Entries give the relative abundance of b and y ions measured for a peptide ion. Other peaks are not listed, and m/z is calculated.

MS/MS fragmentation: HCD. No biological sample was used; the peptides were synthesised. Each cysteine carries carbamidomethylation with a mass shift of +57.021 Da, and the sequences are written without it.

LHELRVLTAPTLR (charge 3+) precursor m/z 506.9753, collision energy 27
634.888	100 <y11++>
251.150	27 <b2+>
570.367	18 <y10++>
703.417	16 <y12++>
486.303	12 <y4+>
658.388	9 <y6+>
431.269	6 <b7++>
243.655	5 <y4++>
481.793	5 <b8++>
557.341	5 <y5+>
374.727	4 <b6++>
380.193	4 <b3+>
517.311	4 <b9++>
175.119	3 <y1+>
325.193	2 <b5++>
748.446	2 <b6+>
771.472	2 <y7+>
513.825	1 <y9++>
616.362	1 <b11++>
649.378	1 <b5+>
861.531	1 <b7+>
870.541	1 <y8+>
1033.615	1 <b9+>

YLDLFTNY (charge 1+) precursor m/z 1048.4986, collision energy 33
392.182	100 <b3+>
277.155	18 <b2+>
296.124	9 <y2+>
505.266	8 <b4+>
397.172	5 <y3+>
652.334	5 <b5+>
544.240	2 <y4+>
753.382	2 <b6+>
867.425	2 <b7+>

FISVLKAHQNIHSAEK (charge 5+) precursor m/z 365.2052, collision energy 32
147.113	100 <y1+>
434.225	57 <y4+>
532.268	36 <y9++>
571.283	36 <y5+>
567.786	29 <y10++>
631.834	28 <y11++>
688.376	26 <y12++>
347.193	20 <y3+>
459.253	19 <y12+++>
276.155	18 <y2+>
261.160	15 <b2+>
798.410	14 <y7+>
926.469	13 <y8+>
521.286	11 <y14+++>
348.192	9 <b3+>
421.558	9 <y11+++>
286.145	8 <y5++>
516.288	6 <b14+++>
684.367	6 <y6+>
1063.528	6 <y9+>
1134.565	6 <y10+>
463.738	4 <y8++>

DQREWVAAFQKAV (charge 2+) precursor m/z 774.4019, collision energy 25
715.862	100 <b12++>
716.888	80 <y12++>
956.458	30 <b8+>
1231.585	30 <b10+>
317.218	20 <y3+>
814.384	20 <b6+>
885.421	20 <b7+>
1103.527	20 <b9+>

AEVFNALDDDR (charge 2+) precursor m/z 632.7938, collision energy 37
201.087	100 <b2+>
290.146	54 <y2+>
965.432	37 <y8+>
818.364	36 <y7+>
175.119	32 <y1+>
405.173	25 <y3+>
633.284	25 <y5+>
704.321	25 <y6+>
300.155	19 <b3+>
520.200	17 <y4+>
1064.501	11 <y9+>

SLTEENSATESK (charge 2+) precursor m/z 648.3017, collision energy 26
1095.480	100 <y10+>
865.390	60 <y8+>
548.244	56 <y10++>
201.123	53 <b2+>
994.432	51 <y9+>
736.347	33 <y7+>
302.171	20 <b3+>
234.145	17 <y2+>
622.304	17 <y6+>
464.235	13 <y4+>
535.272	9 <y5+>
363.187	8 <y3+>
604.786	5 <y11++>
147.113	4 <y1+>
431.214	4 <b4+>
560.256	4 <b5+>
497.720	2 <y9++>
433.199	1 <y8++>
761.331	1 <b7+>
832.368	1 <b8+>

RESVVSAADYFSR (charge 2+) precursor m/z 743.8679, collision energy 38
915.453	100 <b9+>
572.283	84 <y4+>
175.119	31 <y1+>
1015.484	16 <y9+>
1078.516	15 <b10+>
1201.585	14 <y11+>
729.389	11 <b7+>
1330.627	10 <y12+>
262.151	8 <y2+>
800.426	8 <b8+>
571.320	7 <b5+>
409.219	6 <y3+>
472.251	6 <b4+>
658.352	6 <b6+>
286.151	5 <b2+>
758.347	5 <y6+>
829.384	5 <y7+>
1114.553	5 <y10+>
1312.617	5 <b12+>
687.310	4 <y5+>
373.183	3 <b3+>
1225.585	3 <b11+>
365.198	2 <b7++>

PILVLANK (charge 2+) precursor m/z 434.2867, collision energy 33
657.429	100 <y6+>
211.144	95 <b2+>
261.156	63 <y2+>
445.277	61 <y4+>
332.193	57 <y3+>
544.345	39 <y5+>
324.228	38 <b3+>
770.513	27 <y7+>
147.113	25 <y1+>
423.297	17 <b4+>
536.381	4 <b5+>
607.418	1 <b6+>